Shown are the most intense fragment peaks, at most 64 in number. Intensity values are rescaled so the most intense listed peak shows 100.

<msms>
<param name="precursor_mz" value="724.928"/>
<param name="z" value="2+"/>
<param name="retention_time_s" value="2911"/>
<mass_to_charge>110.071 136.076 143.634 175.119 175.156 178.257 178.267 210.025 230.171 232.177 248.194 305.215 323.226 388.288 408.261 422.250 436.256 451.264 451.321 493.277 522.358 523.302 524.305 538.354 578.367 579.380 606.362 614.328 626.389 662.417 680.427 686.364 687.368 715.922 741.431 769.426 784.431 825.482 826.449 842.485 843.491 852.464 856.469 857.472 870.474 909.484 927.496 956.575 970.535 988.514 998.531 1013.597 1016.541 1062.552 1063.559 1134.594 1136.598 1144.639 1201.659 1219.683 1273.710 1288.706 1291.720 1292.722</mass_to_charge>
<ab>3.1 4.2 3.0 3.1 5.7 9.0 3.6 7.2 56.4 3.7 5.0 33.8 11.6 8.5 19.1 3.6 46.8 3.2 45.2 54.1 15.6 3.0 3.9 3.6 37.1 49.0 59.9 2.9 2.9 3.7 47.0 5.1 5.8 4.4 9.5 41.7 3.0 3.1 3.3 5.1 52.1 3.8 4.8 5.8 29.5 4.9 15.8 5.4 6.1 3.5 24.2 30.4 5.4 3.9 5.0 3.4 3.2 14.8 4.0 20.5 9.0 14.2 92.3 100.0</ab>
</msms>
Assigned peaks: {"imm. Y": 136.076, "cleaved tag": 305.215, "a_1": 408.261, "y_5 2+": 422.250, "b_1": 436.256, "y_1": 451.321, "b_2": 493.277, "y_2": 522.358, "a_3": 578.367, "y_3": 579.380, "b_3": 606.362, "y_4-H2O": 662.417, "y_4": 680.427, "prec-H2O 2+": 715.922, "a_4": 741.431, "b_4": 769.426, "y_5-H2O": 825.482, "y_5": 843.491, "b_5-H2O": 852.464, "b_5": 870.474, "b_6-H2O": 909.484, "b_6": 927.496, "y_6": 956.575, "a_7": 970.535, "b_7": 998.531, "y_7": 1013.597}
Possible sequences:
  (+304.21)-MGIYTGAK(+304.21)	0.99
Monoisotopic mass: 1447.8354 Da
Matched intensity: 59%
From protein: ATP-dependent 6-phosphofructokinase, platelet type (Pfkp, Q9WUA3)
Organism: Mus musculus
Observed mass: 1447.841 Da
Residues the ladder does not order: none

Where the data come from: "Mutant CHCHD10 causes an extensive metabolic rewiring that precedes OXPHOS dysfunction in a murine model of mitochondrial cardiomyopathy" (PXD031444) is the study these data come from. Source organism: Mus musculus. Protease: trypsin. The peptide ions were fragmented by HCD; the mass spectrometer was Orbitrap Fusion Lumos.